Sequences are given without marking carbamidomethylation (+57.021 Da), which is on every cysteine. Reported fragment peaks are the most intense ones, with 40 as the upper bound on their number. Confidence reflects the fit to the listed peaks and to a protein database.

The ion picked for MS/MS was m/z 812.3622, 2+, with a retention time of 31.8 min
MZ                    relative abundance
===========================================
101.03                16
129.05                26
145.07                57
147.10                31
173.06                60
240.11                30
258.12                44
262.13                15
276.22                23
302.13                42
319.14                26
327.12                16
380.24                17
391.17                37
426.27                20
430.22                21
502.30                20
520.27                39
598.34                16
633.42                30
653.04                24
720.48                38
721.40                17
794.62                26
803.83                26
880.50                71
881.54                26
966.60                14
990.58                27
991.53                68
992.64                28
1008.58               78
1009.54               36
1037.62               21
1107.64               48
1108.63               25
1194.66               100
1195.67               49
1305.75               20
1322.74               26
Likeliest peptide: TAEQSVQCSLEDEK
Reliability: very high
Precursor mass error: +0.3 ppm; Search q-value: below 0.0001; Source protein: Uncharacterized protein (TGME49_315510, A0A125YVR2); Residues: 125-138; Protein's organism: Toxoplasma gondii; Precursor neutral mass: 1622.710 Da
Labelled peaks:
| m/z | ion |
|---|---|
| 147.10 | y1 |
| 276.22 | y2 |
| 391.17 | y3 |
| 520.27 | y4 |
| 633.42 | y5 |
| 720.48 | y6 |
| 880.50 | y7 |
| 1008.58 | y8 |
| 1107.64 | y9 |
| 1194.66 | y10 |
| 1322.74 | y11 |
| 173.06 | b2 |
| 302.13 | b3 |
| 430.22 | b4 |
| 991.53 | b9 |
| 502.30 | y4-H2O |
| 990.58 | y8-H2O |
| 1305.75 | y11-NH3 |
| 653.04 | y11-H2O 2+ |
| 598.34 | b6-H2O |
| 145.07 | a2 |
| 721.40 | y6 isotope |
| 881.54 | y7 isotope |
| 992.64 | b9 isotope |
| 1009.54 | y8 isotope |
| 1108.63 | y9 isotope |
| 1195.67 | y10 isotope |

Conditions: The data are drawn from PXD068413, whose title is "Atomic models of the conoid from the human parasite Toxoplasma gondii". organism=Toxoplasma gondii. The digestion used trypsin. Recorded on Orbitrap Eclipse. Fragments were measured at unit resolution, so match them within 0.5 m/z.